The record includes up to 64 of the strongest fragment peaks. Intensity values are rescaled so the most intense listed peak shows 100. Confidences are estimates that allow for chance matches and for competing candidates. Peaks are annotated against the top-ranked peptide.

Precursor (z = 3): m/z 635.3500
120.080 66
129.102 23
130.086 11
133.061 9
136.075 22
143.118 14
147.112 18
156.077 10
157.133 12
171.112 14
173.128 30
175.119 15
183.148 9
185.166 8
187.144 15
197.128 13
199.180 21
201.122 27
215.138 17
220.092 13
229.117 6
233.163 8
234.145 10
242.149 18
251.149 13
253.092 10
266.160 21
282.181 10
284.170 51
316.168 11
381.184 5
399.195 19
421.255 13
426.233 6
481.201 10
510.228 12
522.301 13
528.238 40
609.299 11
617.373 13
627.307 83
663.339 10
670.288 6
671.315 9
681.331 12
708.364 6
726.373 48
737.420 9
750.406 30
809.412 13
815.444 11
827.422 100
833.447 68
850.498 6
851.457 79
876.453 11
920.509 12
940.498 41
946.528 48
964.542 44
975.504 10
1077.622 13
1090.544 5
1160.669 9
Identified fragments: 129.102 = y1-H2O+; 130.086 = y1-NH3+; 143.118 = a2+; 147.112 = y1+; 171.112 = b2+; 173.128 = TV-CO internal; 187.144 = TI-CO internal; 197.128 = TI-H2O internal; 201.122 = TV internal; 215.138 = TI internal; 229.117 = ID internal; 251.149 = LH internal; 253.092 = DH internal; 266.160 = y2-H2O+; 284.170 = y2+; 381.184 = y3-H2O+; 399.195 = y3+; 421.255 = b4+; 426.233 = b8++; 481.201 = VEDH internal; 510.228 = y4-H2O+; 522.301 = b5+; 528.238 = y4+; 609.299 = y5-H2O+; 617.373 = b6-H2O+; 627.307 = y5+; 708.364 = y6-H2O+; 726.373 = y6+; 750.406 = b7+; 809.412 = y7-H2O+; 827.422 = y7+; 833.447 = b8-H2O+; 851.457 = b8+; 940.498 = y8+; 946.528 = b9-H2O+; 964.542 = b9+; 1077.622 = b10+; 1160.669 = b11-H2O+
Peptide call: GILHTIDTILTVVEDHK, probability 99%
Formula: C85H142N22O27
Monoisotopic mass: 1903.0415 Da
Mass error: -7.0 ppm
Protein: Importin-8 (IPO8, O15397)
Species: Homo sapiens
Order not shown by the fragments: G1-I2, L3-H4, I6-D7

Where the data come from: In terms of species, the sample is from Homo sapiens. Fragmentation: HCD.